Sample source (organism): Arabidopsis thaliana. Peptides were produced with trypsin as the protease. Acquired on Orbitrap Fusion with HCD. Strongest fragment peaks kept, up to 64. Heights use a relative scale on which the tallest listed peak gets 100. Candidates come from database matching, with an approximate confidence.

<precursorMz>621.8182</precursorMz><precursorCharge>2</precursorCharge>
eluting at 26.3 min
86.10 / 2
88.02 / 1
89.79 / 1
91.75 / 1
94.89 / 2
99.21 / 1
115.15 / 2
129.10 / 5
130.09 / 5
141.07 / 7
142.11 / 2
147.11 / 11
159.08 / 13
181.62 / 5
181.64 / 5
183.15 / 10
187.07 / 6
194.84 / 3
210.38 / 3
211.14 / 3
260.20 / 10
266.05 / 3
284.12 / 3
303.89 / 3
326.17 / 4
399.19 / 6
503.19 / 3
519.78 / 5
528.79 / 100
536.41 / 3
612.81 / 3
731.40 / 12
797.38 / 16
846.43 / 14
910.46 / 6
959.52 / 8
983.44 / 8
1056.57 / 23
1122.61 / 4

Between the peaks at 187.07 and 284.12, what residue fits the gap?
Difference 97.05, in line with proline (P) (residue mass 97.05).

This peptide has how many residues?
A total of 11 residues.

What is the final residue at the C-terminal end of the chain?
Lysine, K.

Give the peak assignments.
m/z 147.11: y1
m/z 260.20: y2
m/z 731.40: y6
m/z 846.43: y7
m/z 959.52: y8
m/z 1056.57: y9
m/z 528.79: y9^2
m/z 187.07: b2
m/z 284.12: b3
m/z 797.38: b7
m/z 399.19: b7^2
m/z 983.44: b9
m/z 129.10: y1-H2O
m/z 130.09: y1-NH3
m/z 519.78: y9-H2O^2
m/z 159.08: a2
m/z 612.81: precursor-H2O^2
m/z 183.15: int(PI-CO)
m/z 211.14: int(PI)
m/z 326.17: int(PID)
m/z 86.10: imm(L/I)

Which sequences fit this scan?
GEPIDERGEIK - 0.99